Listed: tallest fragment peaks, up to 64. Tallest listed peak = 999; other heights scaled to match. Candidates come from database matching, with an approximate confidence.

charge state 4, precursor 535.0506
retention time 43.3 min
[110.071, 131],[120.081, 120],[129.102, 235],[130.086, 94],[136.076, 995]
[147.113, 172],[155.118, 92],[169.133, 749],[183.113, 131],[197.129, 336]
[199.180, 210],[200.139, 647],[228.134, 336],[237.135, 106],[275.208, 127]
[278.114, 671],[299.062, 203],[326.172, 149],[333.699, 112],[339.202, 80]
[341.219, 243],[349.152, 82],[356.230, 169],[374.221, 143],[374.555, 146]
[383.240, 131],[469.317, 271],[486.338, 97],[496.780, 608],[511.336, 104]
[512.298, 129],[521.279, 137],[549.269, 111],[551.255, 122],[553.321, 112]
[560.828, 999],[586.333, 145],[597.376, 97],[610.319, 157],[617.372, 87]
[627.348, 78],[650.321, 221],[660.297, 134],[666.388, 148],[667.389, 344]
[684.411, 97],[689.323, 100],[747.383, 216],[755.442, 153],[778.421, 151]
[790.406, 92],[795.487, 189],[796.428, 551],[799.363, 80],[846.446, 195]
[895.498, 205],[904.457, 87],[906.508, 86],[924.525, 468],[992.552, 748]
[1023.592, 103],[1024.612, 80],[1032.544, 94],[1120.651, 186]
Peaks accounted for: 110.071 is imm(H), 129.102 is y1-H2O, 130.086 is y1-NH3, 136.076 is imm(Y), 147.113 is y1, 200.139 is a2, 228.134 is b2, 275.208 is y2, 326.172 is int. PVE, 341.219 is b3, 349.152 is int. AYN, 374.221 is y10 3+, 374.555 is y10 3+ M+1, 511.336 is y4, 512.298 is y9 2+, 560.828 is y10 2+, 610.319 is b6-NH3, 617.372 is y11 2+, 627.348 is b6, 790.406 is b7, 795.487 is y7, 904.457 is b8, 906.508 is y8-H2O, 924.525 is y8, 1023.592 is y9, 1120.651 is y10
Match: NLIQSAYNLPVEGNIHVKK (0.99)
Formula: C96H157N27O28; Intensity explained: 43%; Backbone bonds with an ion: 12 of 18; From protein: Gastrin-releasing peptide receptor (GRPR, P30550); Residues: 236-254; Residues the ladder does not order: N1-L2, Q4-A6, G13-I15, H16-V17

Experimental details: The sample was taken from Homo sapiens. Digestion protease: trypsin. Precursors were fragmented using HCD.